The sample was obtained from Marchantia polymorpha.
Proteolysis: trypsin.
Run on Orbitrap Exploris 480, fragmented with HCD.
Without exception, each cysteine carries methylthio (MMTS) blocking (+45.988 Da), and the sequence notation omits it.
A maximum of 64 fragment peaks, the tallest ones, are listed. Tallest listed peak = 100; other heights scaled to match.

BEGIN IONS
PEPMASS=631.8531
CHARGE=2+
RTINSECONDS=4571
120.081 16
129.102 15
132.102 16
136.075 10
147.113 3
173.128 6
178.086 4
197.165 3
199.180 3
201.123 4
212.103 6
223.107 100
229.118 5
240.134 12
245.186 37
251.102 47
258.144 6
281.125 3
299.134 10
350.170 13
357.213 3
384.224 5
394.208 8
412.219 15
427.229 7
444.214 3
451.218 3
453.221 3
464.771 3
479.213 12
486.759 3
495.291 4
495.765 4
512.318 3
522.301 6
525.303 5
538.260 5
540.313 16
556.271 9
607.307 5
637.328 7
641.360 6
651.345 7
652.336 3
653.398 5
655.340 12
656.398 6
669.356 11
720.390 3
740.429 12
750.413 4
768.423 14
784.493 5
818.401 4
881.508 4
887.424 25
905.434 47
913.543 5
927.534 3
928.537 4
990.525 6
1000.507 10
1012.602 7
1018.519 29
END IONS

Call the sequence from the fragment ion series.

The precursor at m/z 631.8531 with charge 2+ has a neutral mass of 1261.692 Da.

Reading from the C-terminal end, the y series starts at water plus a proton (19.018):
y1 132.102: +113.084 = L/I
y2 245.186: +113.084 = L/I
y? 656.398: +411.212 = an unresolved gap
y? 784.493: +128.095 = K
y? 1012.602: +228.109 = tentatively D + L/I, or E + V, or M + P, order unknown
Beyond the last y ion, up to the whole peptide (MH+): 250.10 = tentatively S + Y, order unknown

b series, read from the N-terminus, starting from a proton (1.007):
b2 251.102: +250.095 = tentatively S + Y, order unknown
b3 350.170: +99.068 = V
b4 479.213: +129.043 = E
b5 607.307: +128.094 = K
b7 818.401: +211.094 = tentatively N + P, order unknown
b8 905.434: +87.033 = S
b9 1018.519: +113.085 = L/I
MH+ minus water minus the last b ion: 226.17 = tentatively L/I + L/I

From these steps alone: (250.095 Da)VEK(211.094 Da)SLLL. I and L are not distinguished.

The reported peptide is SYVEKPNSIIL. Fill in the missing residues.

SY accounts for the 250.095 gap (calc. 250.095).
PN accounts for the 211.094 gap (calc. 211.096).
Its calculated mass is 1261.692 Da, and the precursor gives 1261.692.

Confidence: confident, 99%
Peak annotations: 132.102 (y1), 136.075 (immonium Y), 173.128 (internal-SI-CO), 201.123 (internal-SI), 212.103 (internal-PN), 223.107 (a2), 229.118 (internal-VE), 240.134 (internal-EK-H2O), 245.186 (y2), 251.102 (b2), 258.144 (internal-EK), 281.125 (internal-PNS-H2O), 299.134 (internal-PNS), 350.170 (b3), 357.213 (internal-VEK), 412.219 (internal-PNSI), 427.229 (internal-KPNS), 444.214 (b8-H2O²⁺), 451.218 (a4), 453.221 (b8²⁺), 479.213 (b4), 525.303 (internal-PNSII), 607.307 (b5), 656.398 (y6), 784.493 (y7), 818.401 (b7), 887.424 (b8-H2O), 905.434 (b8), 990.525 (a9), 1000.507 (b9-H2O), 1012.602 (y9), 1018.519 (b9)